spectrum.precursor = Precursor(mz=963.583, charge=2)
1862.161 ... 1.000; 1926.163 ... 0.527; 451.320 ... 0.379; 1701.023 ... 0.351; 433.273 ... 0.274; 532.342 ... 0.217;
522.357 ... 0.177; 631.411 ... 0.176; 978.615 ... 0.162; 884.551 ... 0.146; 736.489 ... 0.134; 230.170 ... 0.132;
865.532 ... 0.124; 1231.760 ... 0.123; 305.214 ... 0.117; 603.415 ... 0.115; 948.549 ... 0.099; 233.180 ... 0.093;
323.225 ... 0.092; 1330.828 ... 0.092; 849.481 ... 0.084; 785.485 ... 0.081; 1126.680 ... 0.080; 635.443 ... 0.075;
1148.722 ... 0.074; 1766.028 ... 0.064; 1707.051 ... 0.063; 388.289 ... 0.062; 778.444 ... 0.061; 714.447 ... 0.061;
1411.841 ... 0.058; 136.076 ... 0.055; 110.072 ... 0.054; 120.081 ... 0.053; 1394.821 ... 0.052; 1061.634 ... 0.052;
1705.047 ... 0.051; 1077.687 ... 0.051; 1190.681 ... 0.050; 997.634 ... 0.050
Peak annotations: 451.320 is y1 +K[TMTpro] | 522.357 is y2 +A | 635.443 is y3 +L | 736.489 is y4 +T | 865.532 is y5 +E | 978.615 is y6 +L | 1077.687 is y7 +V | 1148.722 is y8 +A | 1394.821 is y10 +VM[Oxidation] | 433.273 is b1 +[TMTpro]-Q | 532.342 is b2 +V | 631.411 is b3 +V | 778.444 is b4 +M[Oxidation] | 849.481 is b5 +A | 948.549 is b6 +V | 1061.634 is b7 +L | 1190.681 is b8 +E | 1231.760 is y9-CH4SO | 1330.828 is y10-CH4SO | 714.447 is b4-CH4SO | 785.485 is b5-CH4SO | 884.551 is b6-CH4SO | 997.634 is b7-CH4SO | 1126.680 is b8-CH4SO | 1411.841 is b11-CH4SO | 603.415 is a3 | 1926.163 is parent | 305.214 is tag ion
Assignment: [TMTpro]-QVVM[Oxidation]AVLETLAK[TMTpro] (very high, 99%)
Mods: a TMTpro tag on the N-terminus, oxidation on M4 and a TMTpro tag on K12; Molecular formula: C74[13C]14H154N16[15N]4O24S; Bonds covered: 11 of 11; Source protein: Importin-4 (IPO4, A0A9F2R5M3); Location: 102-113; Species: Python bivittatus

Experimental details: Source organism: Python bivittatus. Recorded for this sample: material: heart ventricle tissue; mixed: pooled feeding timepoints (TMT multiplex). Protein digestion was performed with trypsin. Source instrument: Q Exactive HF-X. Peaks come from MaxQuant's processed lists, in which most multiply charged fragments are given as 1+.